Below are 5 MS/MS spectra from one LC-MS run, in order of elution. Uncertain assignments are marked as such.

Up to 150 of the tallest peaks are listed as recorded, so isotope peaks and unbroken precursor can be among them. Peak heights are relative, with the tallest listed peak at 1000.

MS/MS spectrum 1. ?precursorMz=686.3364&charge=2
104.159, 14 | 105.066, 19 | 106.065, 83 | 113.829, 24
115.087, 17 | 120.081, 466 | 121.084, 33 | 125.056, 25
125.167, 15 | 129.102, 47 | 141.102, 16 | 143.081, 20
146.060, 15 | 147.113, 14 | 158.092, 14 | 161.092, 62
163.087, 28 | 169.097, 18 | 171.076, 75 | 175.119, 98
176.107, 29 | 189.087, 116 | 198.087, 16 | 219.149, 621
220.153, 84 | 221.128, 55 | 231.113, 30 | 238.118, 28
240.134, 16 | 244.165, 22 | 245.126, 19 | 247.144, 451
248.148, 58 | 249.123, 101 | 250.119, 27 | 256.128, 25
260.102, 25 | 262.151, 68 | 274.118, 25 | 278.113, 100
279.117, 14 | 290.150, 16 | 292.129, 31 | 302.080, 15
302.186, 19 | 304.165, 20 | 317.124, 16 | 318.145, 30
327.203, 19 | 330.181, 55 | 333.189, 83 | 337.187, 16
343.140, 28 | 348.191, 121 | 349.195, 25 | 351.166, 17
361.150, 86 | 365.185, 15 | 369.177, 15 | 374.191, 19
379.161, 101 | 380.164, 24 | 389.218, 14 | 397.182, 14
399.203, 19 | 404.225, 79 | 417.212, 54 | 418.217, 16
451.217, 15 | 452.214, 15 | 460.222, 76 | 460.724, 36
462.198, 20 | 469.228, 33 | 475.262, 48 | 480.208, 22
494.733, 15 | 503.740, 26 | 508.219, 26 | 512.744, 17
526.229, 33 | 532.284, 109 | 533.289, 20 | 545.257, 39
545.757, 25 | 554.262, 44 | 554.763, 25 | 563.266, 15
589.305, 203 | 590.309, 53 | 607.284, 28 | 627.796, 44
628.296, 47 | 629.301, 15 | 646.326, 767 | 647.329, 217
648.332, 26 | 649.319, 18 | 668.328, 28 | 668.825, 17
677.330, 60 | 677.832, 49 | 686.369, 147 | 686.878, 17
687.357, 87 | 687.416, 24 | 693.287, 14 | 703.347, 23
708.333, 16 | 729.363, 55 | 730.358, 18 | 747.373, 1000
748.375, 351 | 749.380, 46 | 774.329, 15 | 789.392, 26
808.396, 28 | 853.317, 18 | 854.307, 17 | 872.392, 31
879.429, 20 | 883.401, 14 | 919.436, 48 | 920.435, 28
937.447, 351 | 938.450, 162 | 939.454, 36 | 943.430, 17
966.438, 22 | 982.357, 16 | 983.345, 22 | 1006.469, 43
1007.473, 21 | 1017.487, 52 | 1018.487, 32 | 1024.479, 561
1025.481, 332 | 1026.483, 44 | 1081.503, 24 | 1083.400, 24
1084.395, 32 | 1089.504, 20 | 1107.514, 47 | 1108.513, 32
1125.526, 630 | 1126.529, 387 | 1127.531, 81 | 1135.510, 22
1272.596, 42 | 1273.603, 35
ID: no reliable match
Observed mass: 1370.658 Da

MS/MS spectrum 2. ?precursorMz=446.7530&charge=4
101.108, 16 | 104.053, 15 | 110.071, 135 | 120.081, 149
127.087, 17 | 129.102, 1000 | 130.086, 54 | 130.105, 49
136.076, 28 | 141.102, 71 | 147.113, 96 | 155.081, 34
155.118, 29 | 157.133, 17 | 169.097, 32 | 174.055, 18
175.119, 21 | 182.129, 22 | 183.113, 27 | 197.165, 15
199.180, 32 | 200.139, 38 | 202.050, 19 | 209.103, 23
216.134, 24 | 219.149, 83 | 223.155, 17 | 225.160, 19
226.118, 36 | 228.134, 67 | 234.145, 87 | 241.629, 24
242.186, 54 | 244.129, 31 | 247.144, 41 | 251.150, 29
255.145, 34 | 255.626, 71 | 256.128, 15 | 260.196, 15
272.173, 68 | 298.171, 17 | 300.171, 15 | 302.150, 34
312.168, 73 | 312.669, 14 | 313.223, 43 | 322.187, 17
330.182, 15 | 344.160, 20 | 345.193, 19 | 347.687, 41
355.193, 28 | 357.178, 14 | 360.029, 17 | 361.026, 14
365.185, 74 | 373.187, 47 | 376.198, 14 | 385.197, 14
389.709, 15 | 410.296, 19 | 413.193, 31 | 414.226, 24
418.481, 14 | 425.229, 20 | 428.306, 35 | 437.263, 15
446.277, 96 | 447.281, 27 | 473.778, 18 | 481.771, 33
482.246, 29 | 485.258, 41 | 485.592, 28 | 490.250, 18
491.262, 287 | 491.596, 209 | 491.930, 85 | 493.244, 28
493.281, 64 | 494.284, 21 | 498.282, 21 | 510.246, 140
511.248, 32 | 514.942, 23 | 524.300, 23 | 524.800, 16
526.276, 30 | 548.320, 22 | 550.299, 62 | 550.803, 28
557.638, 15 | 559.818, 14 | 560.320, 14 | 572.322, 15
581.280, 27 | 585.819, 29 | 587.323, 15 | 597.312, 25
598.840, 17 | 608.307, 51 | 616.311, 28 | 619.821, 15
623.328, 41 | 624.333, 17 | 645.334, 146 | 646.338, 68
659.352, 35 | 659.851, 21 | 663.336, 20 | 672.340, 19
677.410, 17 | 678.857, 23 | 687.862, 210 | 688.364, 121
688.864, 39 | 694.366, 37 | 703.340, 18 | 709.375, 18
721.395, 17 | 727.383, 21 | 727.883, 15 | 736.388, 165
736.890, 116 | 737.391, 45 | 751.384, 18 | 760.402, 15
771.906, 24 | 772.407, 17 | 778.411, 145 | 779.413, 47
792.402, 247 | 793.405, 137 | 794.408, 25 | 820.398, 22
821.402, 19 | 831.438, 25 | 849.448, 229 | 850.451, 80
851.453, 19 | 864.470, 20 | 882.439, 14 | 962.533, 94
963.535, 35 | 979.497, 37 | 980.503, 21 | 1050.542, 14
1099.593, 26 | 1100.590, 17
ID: IKAPGFAHLAGLDKMSK, 99%
Modifications: none; Monoisotopic mass: 1782.9815 Da; Explained intensity: 67%; Observed mass: 1782.983 Da
Peaks accounted for:
ion	m/z
Imm-K	101.108
Imm-M	104.053
Imm-H	110.071
Imm-F	120.081
int. PG-CO	127.087
y1-H2O	129.102
y1-NH3	130.086
y1-H2O M+1	130.105
int. AP-CO	141.102
y1	147.113
int. PG	155.081
int. AP	169.097
int. KA	200.139
int. AH	209.103
y2-H2O	216.134
int. HL-CO	223.155
b2-NH3	225.160
int. APG	226.118
y2	234.145
b2	242.186
int. DK	244.129
y4²⁺	247.144
int. HL	251.150
int. PGF	302.150
b3	313.223
int. AHL	322.187
int. AGLD	357.178
y3	365.185
int. APGF	373.187
y7²⁺	389.709
int. GFAH	413.193
y16⁴⁺	418.481
y8²⁺	425.229
y9²⁺	481.771
y14³⁺	491.262
y14³⁺ M+1	491.596
y14³⁺ M+2	491.930
y4	493.281
y4 M+1	494.284
int. PGFAH	510.246
int. PGFAH M+1	511.248
y15³⁺	514.942
y10²⁺	550.299
y10²⁺ M+1	550.803
y16³⁺	557.638
y11²⁺	585.819
y5	608.307
int. PGFAHL	623.328
int. PGFAHL M+1	624.333
y12²⁺	659.352
y12²⁺ M+1	659.851
y13-H2O²⁺	678.857
y13²⁺	687.862
y13²⁺ M+1	688.364
y13²⁺ M+2	688.864
y6	721.395
y14-H2O²⁺	727.383
y14-H2O²⁺ M+1	727.883
y14²⁺	736.388
y14²⁺ M+1	736.890
y14²⁺ M+2	737.391
y7-H2O	760.402
y15²⁺	771.906
y15²⁺ M+1	772.407
y7	778.411
y7 M+1	779.413
y8-H2O	831.438
y8	849.448
y8 M+1	850.451
y8 M+2	851.453
y9	962.533
y9 M+1	963.535
y10	1099.593
y10 M+1	1100.590

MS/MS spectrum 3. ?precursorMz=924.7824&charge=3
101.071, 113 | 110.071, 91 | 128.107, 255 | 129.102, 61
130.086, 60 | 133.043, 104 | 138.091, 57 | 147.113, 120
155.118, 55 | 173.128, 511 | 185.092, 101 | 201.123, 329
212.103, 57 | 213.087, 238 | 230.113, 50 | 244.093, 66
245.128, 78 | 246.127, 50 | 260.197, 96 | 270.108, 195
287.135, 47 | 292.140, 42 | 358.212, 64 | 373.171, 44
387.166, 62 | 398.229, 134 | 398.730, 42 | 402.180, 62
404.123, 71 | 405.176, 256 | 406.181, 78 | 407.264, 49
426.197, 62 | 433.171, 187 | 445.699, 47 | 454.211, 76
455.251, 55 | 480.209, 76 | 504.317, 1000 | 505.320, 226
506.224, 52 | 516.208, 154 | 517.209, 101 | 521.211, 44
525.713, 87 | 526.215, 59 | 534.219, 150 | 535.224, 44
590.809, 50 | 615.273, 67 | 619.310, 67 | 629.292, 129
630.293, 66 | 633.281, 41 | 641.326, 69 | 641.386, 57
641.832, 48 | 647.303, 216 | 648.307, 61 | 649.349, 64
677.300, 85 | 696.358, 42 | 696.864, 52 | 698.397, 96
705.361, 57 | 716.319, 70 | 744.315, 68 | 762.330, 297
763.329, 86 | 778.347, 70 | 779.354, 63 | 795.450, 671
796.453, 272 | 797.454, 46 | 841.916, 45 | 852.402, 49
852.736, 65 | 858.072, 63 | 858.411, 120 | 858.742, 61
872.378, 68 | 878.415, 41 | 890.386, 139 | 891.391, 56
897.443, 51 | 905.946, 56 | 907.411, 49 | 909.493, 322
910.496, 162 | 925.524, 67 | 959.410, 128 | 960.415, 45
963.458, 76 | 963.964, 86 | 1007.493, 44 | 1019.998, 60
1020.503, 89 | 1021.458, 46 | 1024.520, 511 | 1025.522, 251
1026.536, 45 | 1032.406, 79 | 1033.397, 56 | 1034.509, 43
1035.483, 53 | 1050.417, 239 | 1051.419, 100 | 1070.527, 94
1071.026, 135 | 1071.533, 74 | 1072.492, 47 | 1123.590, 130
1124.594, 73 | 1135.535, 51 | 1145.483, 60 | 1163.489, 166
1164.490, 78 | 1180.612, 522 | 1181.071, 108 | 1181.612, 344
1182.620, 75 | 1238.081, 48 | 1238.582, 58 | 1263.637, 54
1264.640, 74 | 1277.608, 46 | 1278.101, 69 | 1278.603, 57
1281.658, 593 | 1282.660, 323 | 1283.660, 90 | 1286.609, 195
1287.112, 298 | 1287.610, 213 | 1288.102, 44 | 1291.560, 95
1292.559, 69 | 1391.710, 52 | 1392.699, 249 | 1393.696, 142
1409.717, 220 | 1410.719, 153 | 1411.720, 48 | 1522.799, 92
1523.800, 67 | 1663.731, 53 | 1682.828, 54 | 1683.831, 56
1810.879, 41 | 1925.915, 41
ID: unassigned
Observed mass: 2771.325 Da

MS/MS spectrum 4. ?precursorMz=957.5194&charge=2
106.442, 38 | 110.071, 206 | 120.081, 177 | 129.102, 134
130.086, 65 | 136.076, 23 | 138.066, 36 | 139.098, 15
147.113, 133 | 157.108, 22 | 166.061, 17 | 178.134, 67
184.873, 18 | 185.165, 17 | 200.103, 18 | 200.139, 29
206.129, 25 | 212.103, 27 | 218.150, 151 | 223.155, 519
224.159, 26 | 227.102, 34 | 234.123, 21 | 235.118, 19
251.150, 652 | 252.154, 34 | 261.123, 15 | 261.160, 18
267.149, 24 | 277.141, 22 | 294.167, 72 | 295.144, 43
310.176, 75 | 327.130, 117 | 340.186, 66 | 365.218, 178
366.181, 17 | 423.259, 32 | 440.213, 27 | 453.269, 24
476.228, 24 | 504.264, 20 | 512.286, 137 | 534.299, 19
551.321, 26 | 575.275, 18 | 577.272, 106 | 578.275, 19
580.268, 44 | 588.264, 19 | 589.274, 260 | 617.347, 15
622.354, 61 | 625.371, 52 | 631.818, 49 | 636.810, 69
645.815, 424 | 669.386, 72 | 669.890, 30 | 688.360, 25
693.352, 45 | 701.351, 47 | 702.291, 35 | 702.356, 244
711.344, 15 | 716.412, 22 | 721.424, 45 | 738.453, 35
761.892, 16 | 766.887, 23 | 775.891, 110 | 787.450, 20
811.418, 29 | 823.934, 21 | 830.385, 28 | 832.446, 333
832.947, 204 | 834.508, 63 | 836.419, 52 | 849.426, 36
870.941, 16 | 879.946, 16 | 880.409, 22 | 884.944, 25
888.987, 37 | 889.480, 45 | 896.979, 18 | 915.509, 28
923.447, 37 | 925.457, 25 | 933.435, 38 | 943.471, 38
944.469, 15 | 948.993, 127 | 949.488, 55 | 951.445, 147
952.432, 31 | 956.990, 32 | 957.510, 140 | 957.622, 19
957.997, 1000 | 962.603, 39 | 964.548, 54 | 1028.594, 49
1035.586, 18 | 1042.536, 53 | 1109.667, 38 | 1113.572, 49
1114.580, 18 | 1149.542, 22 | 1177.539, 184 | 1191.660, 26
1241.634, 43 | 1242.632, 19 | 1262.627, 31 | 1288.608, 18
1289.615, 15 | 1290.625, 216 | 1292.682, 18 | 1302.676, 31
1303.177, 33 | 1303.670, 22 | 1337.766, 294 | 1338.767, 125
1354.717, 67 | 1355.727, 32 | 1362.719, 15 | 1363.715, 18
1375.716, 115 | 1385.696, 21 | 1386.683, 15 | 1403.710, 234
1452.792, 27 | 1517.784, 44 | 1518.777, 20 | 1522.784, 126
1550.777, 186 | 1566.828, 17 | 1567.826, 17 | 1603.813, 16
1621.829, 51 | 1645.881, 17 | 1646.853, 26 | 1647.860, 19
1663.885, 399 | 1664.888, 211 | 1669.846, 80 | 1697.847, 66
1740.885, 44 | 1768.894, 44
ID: HLPNDPMFKLVAQLYK, 99%
Modifications: none; Monoisotopic mass: 1913.0233 Da; Explained intensity: 41%; Observed mass: 1913.024 Da
Peaks accounted for:
ion	m/z
Imm-H	110.071
Imm-F	120.081
y1-H2O	129.102
y1-NH3	130.086
Imm-Y	136.076
y1	147.113
int. AQ	200.103
int. PN	212.103
a2	223.155
a2 M+1	224.159
b2	251.150
b2 M+1	252.154
y2	310.176
int. PND	327.130
y3	423.259
int. LPND	440.213
int. PMFK	504.264
y4	551.321
b5	577.272
b5 M+1	578.275
int. PMFKL	617.347
y5	622.354
y11²⁺	669.386
y11²⁺ M+1	669.890
int. PNDPMF	702.291
int. PMFKLV	716.412
y6	721.424
y14-NH3²⁺	823.934
y14²⁺	832.446
y14²⁺ M+1	832.947
y7	834.508
y15²⁺	888.987
y15²⁺ M+1	889.480
b8	952.432
y8	962.603
y9	1109.667
b11	1292.682
y11	1337.766
y11 M+1	1338.767
b12	1363.715
y12	1452.792
y13	1566.828
y13 M+1	1567.826
y14-H2O	1645.881
y14-NH3	1646.853
y14-NH3 M+1	1647.860
y14	1663.885
y14 M+1	1664.888

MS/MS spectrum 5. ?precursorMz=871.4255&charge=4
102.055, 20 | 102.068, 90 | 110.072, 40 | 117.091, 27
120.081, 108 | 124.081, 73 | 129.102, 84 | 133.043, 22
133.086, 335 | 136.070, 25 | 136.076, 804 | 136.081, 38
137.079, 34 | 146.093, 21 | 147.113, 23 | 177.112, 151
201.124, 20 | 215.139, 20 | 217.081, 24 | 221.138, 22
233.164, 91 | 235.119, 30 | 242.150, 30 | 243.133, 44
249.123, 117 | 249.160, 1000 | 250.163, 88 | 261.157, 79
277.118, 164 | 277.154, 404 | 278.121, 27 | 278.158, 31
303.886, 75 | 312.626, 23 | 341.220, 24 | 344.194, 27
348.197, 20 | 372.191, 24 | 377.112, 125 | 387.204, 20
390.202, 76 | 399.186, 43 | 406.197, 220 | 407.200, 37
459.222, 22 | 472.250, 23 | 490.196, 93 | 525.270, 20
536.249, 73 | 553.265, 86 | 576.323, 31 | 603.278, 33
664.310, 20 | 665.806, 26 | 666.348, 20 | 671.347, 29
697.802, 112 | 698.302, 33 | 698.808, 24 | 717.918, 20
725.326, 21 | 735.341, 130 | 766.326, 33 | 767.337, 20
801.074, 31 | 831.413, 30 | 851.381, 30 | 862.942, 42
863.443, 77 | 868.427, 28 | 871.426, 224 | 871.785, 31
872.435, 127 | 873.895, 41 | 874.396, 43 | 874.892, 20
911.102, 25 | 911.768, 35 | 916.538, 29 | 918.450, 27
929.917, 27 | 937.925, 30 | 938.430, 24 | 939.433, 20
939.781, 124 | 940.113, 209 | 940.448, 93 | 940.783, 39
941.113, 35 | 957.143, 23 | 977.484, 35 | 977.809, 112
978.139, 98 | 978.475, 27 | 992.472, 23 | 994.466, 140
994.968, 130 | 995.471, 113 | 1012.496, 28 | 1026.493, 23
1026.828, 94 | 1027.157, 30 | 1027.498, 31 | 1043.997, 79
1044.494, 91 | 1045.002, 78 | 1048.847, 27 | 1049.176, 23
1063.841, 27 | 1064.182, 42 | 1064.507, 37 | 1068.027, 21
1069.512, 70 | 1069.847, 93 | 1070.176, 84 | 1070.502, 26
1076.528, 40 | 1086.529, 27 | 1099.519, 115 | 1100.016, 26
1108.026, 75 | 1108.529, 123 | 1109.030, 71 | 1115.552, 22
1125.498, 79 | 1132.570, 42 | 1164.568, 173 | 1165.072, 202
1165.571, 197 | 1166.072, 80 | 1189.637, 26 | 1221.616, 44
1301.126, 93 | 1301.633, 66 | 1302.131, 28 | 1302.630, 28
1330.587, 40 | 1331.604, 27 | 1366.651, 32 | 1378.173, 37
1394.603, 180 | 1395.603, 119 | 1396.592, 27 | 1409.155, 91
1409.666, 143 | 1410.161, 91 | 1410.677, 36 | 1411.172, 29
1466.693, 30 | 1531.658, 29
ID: YLEFISEC(+57.02)IIQVLQSKHPGDFGADAQGAM(+15.99)NK, 99%
Modifications: carbamidomethylation on C8 and oxidation on M29; Monoisotopic mass: 3481.6646 Da; Explained intensity: 74%; Observed mass: 3481.673 Da
Peaks accounted for:
ion	m/z
Imm-E	102.055
Imm-H	110.072
Imm-F	120.081
y1-H2O	129.102
Imm-C(cam)	133.043
Imm-Y	136.076
Imm-Y M+1	137.079
y1	147.113
int. IS	201.124
int. LE-CO	215.139
int. SE	217.081
int. HP	235.119
int. IQ	242.150
int. LE	243.133
int. EF-CO	249.123
a2	249.160
a2 M+1	250.163
y2	261.157
int. EF	277.118
b2	277.154
int. EF M+1	278.121
b2 M+1	278.158
int. IQV	341.220
y3-CH4SO	344.194
int. LEF-H2O	372.191
int. SEC(+57.02)	377.112
int. C(+57.02)II	387.204
int. LEF	390.202
b3	406.197
b3 M+1	407.200
y5-CH4SO	472.250
int. ISEC(+57.02)	490.196
a4	525.270
y5	536.249
b4	553.265
y6	664.310
y14-CH4SO²⁺	665.806
b5	666.348
y7-CH4SO	671.347
y14²⁺	697.802
y14²⁺ M+1	698.302
y14²⁺ M+2	698.808
y7	735.341
y15²⁺	766.326
p⁴⁺	871.426
y17²⁺	873.895
y17²⁺ M+1	874.396
y17²⁺ M+2	874.892
y18²⁺	937.925
y18²⁺ M+1	938.430
y26³⁺	939.781
y26³⁺ M+1	940.113
y26³⁺ M+2	940.448
y26³⁺ M+3	940.783
y19²⁺	994.466
y19²⁺ M+1	994.968
y19²⁺ M+2	995.471
y28³⁺	1026.493
y20²⁺	1043.997
y20²⁺ M+1	1044.494
y20²⁺ M+2	1045.002
y29³⁺	1069.512
y29³⁺ M+1	1069.847
y29³⁺ M+2	1070.176
y29³⁺ M+3	1070.502
y21-NH3²⁺	1099.519
y21-NH3²⁺ M+1	1100.016
y21²⁺	1108.026
y21²⁺ M+1	1108.529
y21²⁺ M+2	1109.030
y11	1125.498
y22-CH4SO²⁺	1132.570
y22²⁺	1164.568
y22²⁺ M+1	1165.072
y22²⁺ M+2	1165.571
y22²⁺ M+3	1166.072
y24²⁺	1301.126
y24²⁺ M+1	1301.633
y24²⁺ M+2	1302.131
y24²⁺ M+3	1302.630
y14	1394.603
y14 M+1	1395.603
y26²⁺	1409.155
y26²⁺ M+1	1409.666
y26²⁺ M+2	1410.161
y15	1531.658

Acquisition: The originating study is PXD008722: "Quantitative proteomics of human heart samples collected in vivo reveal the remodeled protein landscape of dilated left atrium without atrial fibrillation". Organism: Homo sapiens. Sample conditions: material: right atrium biopsy; clinical group: mitral valve regurgitation; fraction: 6. The peptides result from digestion with trypsin. The instrument was Q Exactive, and the fragmentation method was HCD.